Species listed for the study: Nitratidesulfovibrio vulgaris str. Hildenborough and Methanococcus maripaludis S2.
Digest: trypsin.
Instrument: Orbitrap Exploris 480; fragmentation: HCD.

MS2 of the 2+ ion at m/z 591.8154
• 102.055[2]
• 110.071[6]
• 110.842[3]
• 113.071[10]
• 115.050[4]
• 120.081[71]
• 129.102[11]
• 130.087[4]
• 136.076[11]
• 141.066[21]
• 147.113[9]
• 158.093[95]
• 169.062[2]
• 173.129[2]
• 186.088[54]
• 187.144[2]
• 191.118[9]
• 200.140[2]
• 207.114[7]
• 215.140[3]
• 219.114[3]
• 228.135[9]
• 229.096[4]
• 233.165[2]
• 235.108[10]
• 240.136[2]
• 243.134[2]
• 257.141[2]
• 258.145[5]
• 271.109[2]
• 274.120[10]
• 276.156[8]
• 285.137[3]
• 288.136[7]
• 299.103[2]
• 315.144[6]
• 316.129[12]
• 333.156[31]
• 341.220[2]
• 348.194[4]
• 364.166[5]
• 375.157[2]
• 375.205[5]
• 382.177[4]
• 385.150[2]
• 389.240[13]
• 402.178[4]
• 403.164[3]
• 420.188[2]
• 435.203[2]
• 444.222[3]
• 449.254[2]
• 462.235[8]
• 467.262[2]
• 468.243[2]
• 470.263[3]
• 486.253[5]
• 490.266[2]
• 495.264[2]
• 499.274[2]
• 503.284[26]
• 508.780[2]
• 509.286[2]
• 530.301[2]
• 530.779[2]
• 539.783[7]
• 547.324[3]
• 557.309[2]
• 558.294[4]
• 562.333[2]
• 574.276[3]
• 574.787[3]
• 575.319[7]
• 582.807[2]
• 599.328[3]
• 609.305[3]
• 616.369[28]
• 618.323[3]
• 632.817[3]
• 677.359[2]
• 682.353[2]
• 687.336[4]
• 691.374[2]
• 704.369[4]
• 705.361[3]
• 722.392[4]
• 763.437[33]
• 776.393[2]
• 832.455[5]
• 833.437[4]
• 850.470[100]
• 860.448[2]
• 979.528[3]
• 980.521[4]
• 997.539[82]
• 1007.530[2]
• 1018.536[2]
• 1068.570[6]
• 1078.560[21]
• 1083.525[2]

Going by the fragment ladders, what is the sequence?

The uncharged mass of the precursor at m/z 591.8154 (2+) is 1181.616 Da.

y series, read from the C-terminus, starting from water plus a proton (19.018):
y1 147.113: +128.095 = K
y2 276.156: +129.043 = E
y3 389.240: +113.084 = L/I
y4 503.284: +114.044 = N
y5 616.369: +113.085 = L/I
y6 763.437: +147.068 = F
y7 850.470: +87.033 = S
y8 997.539: +147.069 = F
y9 1068.570: +71.031 = A
Delta mass, final y ion to intact peptide (MH+): 114.05 = N

b series, read from the N-terminus, starting from a proton (1.007):
b2 186.088: +185.081 = a gap that could be A + N, or G + Q
b3 333.156: +147.068 = F
b4 420.188: +87.032 = S

The matched peptide is NAFSFLNLEK, calculated mass 1181.608 Da. The mass differences alone cannot distinguish L from I.

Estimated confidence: firm
Peak labels:
850.470	y7
158.093	a2
997.539	y8
120.081	imm. F
186.088	b2
763.437	y6
333.156	b3
616.369	y5
503.284	y4
389.240	y3
316.129	b3-NH3
129.102	y1-H2O
235.108	int FS
147.113	y1
191.118	int AF-CO
228.135	int LN
462.235	int SFLN
276.156	y2
207.114	int FS-CO
315.144	b3-H2O
1068.570	y9
258.145	y2-H2O
486.253	y4-NH3
364.166	int FSF-H2O
832.455	y7-H2O
375.205	int FLN
130.087	y1-NH3
833.437	y7-NH3
402.178	b4-H2O
382.177	int FSF
348.194	int SFL
403.164	b4-NH3
215.140	int LE-CO
979.528	y8-H2O
219.114	int AF
470.263	int LNLE
102.055	imm. E
420.188	b4
490.266	y8-H2O++
200.140	int LN-CO
499.274	y8++
341.220	int LNL
169.062	b2-NH3
582.807	precursor-H2O++
243.134	int LE
495.264	int FSFL